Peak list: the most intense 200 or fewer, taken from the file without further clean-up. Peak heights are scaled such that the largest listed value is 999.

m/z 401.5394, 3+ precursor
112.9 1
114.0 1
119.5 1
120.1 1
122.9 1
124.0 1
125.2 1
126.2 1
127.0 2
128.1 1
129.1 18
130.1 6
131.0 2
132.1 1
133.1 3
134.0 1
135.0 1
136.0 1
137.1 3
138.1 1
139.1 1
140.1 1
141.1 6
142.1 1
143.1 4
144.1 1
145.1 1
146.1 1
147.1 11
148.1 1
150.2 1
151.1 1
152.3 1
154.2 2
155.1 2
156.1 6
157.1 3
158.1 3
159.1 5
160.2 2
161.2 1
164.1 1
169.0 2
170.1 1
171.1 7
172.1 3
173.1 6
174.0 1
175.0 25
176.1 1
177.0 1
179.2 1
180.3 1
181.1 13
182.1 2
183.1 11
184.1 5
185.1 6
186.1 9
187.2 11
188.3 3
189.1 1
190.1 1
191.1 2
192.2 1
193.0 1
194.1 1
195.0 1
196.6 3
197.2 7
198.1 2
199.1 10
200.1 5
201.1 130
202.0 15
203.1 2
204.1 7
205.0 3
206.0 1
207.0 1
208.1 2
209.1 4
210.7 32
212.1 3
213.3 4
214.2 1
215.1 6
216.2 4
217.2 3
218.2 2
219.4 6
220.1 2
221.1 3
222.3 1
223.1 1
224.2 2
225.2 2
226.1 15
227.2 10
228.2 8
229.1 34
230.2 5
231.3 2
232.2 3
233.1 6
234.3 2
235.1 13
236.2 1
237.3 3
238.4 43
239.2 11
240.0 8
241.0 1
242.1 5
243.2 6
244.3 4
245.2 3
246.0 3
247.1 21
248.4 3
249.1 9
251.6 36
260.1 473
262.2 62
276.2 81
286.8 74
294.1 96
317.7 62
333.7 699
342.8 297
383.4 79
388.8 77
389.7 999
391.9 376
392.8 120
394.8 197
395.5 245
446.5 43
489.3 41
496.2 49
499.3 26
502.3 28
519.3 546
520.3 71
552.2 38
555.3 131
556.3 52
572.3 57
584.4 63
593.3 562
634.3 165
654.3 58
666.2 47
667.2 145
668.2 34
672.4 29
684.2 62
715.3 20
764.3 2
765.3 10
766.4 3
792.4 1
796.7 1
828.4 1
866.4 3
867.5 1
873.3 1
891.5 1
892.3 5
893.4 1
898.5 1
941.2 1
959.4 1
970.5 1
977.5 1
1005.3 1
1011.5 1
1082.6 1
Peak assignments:
y2	294.1
y4	519.3
y4(2+)	260.1
y5	634.3
y5(2+)	317.7
y6(2+)	383.4
b6	684.2
b6(2+)	342.8
b5-17	552.2
b6-18	666.2
b6-17	667.2
b6-18(2+)	333.7
y2-18 or b5-18(2+)	276.2
parent-18(3+)	395.5
y4+i	520.3
b6-17+i	668.2
Proposed sequence: QAHTMDPQLR(+6.02)
Certainty: near certain, 99%
Monoisotopic mass: 1201.5969 Da
Mass error: -0.5 ppm
Bonds covered: 4 of 9
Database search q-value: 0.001
Protein: Fatty acid synthase (FASN, P49327)
Taxon: Homo sapiens

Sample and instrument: Taxon: Homo sapiens. Sample details: strain: 293T; material: cell lysate; extract: streptavidin affinity purification. Protease: trypsin. Mass spectrometer: LTQ Orbitrap Velos. Fragments were measured at unit resolution, so match them within 0.5 m/z.